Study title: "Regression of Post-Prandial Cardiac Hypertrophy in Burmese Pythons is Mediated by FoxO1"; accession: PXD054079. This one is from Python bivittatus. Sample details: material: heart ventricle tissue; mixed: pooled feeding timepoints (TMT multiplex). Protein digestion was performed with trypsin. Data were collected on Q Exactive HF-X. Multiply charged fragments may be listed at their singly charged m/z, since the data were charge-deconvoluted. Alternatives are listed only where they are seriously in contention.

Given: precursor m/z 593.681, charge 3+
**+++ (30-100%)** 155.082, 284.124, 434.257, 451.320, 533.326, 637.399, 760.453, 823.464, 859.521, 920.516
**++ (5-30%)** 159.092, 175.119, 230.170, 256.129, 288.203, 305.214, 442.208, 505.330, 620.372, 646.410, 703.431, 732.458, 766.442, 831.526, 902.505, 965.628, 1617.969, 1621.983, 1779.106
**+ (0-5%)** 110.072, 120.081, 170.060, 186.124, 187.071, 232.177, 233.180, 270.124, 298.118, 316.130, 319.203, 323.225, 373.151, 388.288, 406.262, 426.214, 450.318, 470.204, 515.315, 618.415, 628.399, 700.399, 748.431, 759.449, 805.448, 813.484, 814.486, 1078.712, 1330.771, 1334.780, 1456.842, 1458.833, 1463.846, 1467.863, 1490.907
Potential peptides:
* [TMTpro]-EVIGGVPGEWK[TMTpro], probability 99%
Monoisotopic mass: 1778.0224 Da
From protein: Myomesin-1-like (LOC103061972, A0A9F2QWU4)
Taxon: Python bivittatus
Order not fixed by the main ion series: none
Annotated peaks:
451.320: y1
637.399: y2
319.203: y2++
766.442: y3
823.464: y4
920.516: y5
434.257: b1
533.326: b2
646.410: b3
703.431: b4
760.453: b5
859.521: b6
620.372: y2-NH3
748.431: y3-H2O
805.448: y4-H2O
902.505: y5-H2O
515.315: b2-H2O
628.399: b3-H2O
406.262: a1
505.330: a2
618.415: a3
732.458: a5
831.526: a6
155.082: internal-PG
187.071: internal-GE
284.124: internal-PGE
298.118: internal-EW-H2O
316.130: internal-EW
373.151: internal-GEW
470.204: internal-PGEW
159.092: imm. W
305.214: whole tag